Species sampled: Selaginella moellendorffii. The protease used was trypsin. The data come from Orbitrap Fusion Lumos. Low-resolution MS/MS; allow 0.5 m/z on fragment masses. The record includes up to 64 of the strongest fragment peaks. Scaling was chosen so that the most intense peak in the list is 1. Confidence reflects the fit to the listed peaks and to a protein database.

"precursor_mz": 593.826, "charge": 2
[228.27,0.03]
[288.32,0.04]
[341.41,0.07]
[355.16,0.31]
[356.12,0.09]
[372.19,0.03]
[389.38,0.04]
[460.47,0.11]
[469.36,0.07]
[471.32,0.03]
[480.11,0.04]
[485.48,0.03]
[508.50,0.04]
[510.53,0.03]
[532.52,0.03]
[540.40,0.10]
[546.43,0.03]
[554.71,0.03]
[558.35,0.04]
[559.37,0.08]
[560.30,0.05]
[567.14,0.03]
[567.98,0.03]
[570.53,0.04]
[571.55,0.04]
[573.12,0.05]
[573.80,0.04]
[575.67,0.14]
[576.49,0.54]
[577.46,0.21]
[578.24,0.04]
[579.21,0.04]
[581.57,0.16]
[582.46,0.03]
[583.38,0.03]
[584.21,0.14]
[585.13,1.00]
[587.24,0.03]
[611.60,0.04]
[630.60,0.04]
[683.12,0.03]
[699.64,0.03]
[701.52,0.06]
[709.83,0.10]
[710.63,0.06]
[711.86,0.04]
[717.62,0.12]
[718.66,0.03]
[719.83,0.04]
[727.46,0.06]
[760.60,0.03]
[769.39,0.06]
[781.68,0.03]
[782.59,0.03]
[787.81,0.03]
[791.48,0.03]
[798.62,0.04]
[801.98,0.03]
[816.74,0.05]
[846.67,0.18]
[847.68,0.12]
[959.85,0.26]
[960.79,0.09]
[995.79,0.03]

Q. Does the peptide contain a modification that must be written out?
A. No, there is none to report.

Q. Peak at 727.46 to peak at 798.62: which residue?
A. The gap comes to 71.16. The residue that fits is alanine (A), residue mass 71.04.

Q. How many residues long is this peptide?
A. 10 residues in total.

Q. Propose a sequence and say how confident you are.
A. NLLEQEATLR [confident]

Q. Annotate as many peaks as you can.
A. precursor-H2O++ = 585.13, y8+ = 959.85, y7+ = 846.67, b5-NH3+ = 581.57, y6+ = 717.62, y7+ isotope = 847.68, y4+ = 460.47, y8+ isotope = 960.79, b3+ = 341.41, b6+ = 727.46, y5-H2O+ = 571.55, y2+ = 288.32, y3+ = 389.38, b7+ = 798.62, y6+ isotope = 718.66, b7-NH3+ = 781.68, b9-NH3+ = 995.79, b2+ = 228.27, b5-NH3+ isotope = 582.46

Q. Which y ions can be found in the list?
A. y2, y3, y4, y6, y7 and y8.

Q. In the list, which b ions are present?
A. b2, b3, b6 and b7.